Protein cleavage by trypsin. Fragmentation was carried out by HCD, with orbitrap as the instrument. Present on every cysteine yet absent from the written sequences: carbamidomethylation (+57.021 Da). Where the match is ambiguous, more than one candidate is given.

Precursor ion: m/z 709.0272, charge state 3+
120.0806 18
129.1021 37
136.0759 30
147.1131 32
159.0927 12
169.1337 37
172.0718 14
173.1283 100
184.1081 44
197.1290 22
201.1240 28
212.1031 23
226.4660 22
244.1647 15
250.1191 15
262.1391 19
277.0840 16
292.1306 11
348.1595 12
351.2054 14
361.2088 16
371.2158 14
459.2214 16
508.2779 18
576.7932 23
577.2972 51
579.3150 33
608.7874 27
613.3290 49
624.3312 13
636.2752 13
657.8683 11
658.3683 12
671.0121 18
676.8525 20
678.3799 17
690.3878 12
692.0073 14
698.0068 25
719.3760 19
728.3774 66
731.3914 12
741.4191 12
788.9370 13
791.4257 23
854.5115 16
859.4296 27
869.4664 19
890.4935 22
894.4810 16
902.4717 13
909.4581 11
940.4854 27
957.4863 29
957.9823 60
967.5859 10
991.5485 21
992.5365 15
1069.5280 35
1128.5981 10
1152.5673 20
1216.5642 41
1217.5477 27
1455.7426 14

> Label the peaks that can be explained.
147.1131: y1+ +K | 351.2054: y3+ +GF | 577.2972: y5+ +PE | 690.3878: y6+ +L | 791.4257: y7+ +T | 890.4935: y8+ +V | 991.5485: y9+ +T | 1128.5981: y10+ +H | 1455.7426: y13+ +PET | 728.3774: y13++ | 859.4296: y15++ +FD | 957.4863: y17++ +PV | 671.0121: y18+++ +P | 212.1031: b2+ +NP | 129.1021: y1-H2O+ | 719.3760: y13-H2O++ | 292.1306: b3-NH3+ | 1217.5477: b11-H2O+ | 184.1081: a2+ | 459.2214: internal PVFD | 120.0806: imm. F | 957.9823: y17++ 13C

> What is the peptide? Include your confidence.
NPPVFDPETHTVTLPEGFK
Certainty: 99%
Another precursor seems to contribute: TVM(ox)ENFVAFVDK (2+), giving 201.1240: b2+ | 262.1391: y2+ | 348.1595: b3+ | 361.2088: y3+ | 508.2779: y4+ | 579.3150: y5+ | 678.3799: y6+